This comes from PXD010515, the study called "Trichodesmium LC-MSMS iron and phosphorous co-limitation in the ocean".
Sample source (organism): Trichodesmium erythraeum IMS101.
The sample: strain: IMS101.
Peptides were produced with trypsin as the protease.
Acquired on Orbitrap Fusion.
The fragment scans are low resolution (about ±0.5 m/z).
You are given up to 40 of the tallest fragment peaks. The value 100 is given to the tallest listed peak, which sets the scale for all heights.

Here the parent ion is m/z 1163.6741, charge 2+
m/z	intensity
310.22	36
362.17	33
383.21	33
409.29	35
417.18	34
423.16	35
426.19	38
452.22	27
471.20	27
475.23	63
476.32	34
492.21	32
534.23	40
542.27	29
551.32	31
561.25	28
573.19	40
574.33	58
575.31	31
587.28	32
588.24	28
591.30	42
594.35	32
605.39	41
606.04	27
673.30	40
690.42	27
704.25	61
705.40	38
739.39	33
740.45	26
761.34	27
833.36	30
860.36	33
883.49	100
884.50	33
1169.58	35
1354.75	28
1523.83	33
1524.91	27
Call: VLGSFEAVGIAITNAPLVVLTNK [0.90]
Modifications: none; Calculated monoisotopic mass: 2325.3308 Da; Precursor error: +1.2 ppm; Explained intensity: 37%; Taxon: Trichodesmium erythraeum; Measured neutral mass: 2325.334 Da
Identified fragments:
  362.17 y3
  475.23 y4
  574.33 y5
  673.30 y6
  704.25 b7
  860.36 b9
  883.49 y8
  884.50 y8 13C
  1169.58 y11
  1354.75 b14-H2O
  1523.83 y15
  1524.91 y15 13C